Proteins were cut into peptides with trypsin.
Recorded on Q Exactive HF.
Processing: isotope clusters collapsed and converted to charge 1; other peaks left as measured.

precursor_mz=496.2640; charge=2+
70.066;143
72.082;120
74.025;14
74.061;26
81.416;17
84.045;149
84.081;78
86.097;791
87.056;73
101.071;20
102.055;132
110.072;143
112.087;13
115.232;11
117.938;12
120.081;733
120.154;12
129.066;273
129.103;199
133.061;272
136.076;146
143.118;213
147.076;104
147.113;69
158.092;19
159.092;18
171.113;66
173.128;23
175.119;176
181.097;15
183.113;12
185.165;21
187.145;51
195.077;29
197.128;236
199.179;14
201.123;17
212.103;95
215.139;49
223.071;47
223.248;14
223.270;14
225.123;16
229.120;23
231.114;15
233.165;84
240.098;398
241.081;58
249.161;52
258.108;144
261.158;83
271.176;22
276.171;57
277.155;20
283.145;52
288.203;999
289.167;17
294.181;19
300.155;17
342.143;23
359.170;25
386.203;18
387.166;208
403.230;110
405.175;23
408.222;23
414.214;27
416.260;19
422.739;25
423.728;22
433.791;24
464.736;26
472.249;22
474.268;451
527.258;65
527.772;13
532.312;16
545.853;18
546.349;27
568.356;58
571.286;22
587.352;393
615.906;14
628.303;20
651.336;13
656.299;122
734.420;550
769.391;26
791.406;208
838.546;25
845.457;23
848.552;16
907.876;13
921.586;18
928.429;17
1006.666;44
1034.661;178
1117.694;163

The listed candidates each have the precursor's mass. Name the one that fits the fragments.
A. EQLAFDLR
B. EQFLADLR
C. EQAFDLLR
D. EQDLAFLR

B: EQFLADLR. In terms of matched b and y ions, the counts are 5 for A, 9 for B, 4 for C and 4 for D.

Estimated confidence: very strong
Identified fragments: 84.045 imm E-H2O | 86.097 imm L/I | 101.071 imm Q | 102.055 a1+ | 112.087 imm R-NH3 | 120.081 imm F | 158.092 y1-NH3+ | 175.119 y1+ | 201.123 internal DL-CO | 229.120 internal DL | 233.165 internal FL-CO | 240.098 b2-H2O+ | 241.081 b2-NH3+ | 258.108 b2+ | 261.158 internal FL | 271.176 y2-NH3+ | 288.203 y2+ | 294.181 y5++ | 300.155 internal LAD | 386.203 y3-NH3+ | 387.166 b3-H2O+ | 403.230 y3+ | 405.175 b3+ | 422.739 y7-H2O++ | 474.268 y4+ | 571.286 b5-H2O+ | 587.352 y5+ | 734.420 y6+ | 845.457 y7-NH3+